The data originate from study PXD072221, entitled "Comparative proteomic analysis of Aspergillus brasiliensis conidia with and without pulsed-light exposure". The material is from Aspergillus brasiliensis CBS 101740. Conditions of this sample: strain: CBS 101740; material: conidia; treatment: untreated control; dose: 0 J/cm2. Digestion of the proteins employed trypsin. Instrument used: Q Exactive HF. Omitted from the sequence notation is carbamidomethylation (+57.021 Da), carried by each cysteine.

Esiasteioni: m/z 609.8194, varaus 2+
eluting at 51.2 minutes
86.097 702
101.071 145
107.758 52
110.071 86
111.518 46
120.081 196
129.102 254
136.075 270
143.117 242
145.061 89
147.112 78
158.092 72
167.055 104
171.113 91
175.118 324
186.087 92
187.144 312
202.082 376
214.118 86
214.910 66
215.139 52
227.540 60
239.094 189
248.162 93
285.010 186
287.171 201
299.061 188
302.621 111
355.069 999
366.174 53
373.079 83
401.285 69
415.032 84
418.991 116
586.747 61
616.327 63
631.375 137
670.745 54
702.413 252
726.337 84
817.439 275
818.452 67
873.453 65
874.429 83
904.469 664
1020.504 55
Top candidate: SGGLSDATEILR
Confidence: 0.99
Competing matches: none close
Modified residues: none | Elemental formula: C50H87N15O20 | Theoretical neutral mass: 1217.6252 Da | Matched intensity: 37% | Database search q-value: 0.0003 | Order not shown by the fragments: S1-G2, T8-E9
Ion assignments: 86.097 L/I immonium, 145.061 b2, 158.092 y1-NH3, 175.118 y1, 202.082 b3, 401.285 y3, 631.375 y5, 702.413 y6, 817.439 y7, 904.469 y8